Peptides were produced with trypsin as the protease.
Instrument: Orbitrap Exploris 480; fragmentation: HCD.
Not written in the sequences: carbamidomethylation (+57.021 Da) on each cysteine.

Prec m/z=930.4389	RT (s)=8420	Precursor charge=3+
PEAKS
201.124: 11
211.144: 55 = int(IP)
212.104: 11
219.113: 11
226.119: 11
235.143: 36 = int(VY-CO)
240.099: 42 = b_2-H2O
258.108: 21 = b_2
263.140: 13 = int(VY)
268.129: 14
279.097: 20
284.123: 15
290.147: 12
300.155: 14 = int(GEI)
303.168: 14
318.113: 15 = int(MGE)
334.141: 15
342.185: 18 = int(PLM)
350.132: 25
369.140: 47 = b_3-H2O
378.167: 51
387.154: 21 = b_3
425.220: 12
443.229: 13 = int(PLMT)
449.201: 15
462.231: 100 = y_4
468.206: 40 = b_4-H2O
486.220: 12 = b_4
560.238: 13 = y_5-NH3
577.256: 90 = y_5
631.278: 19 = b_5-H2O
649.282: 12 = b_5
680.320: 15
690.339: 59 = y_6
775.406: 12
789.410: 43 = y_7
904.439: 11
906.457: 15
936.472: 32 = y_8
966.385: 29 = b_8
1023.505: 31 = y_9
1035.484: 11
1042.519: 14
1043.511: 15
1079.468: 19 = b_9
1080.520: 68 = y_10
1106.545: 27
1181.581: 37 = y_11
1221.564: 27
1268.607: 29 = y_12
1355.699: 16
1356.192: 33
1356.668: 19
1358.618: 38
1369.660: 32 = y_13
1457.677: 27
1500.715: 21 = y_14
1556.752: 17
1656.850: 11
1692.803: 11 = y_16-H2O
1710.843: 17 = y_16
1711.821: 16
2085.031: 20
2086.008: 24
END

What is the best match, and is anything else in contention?
* EQEVYMGEIPLMTSTGSFVIN[Deamidated]GTER, probability 99%

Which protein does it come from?
DNA-directed RNA polymerase subunit beta (rpoB, Q1LI20), residues 122 to 146.

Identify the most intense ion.
Ion: y_4. m/z: 462.231. Corresponds to the last 4 residues (GTER), charge 1+.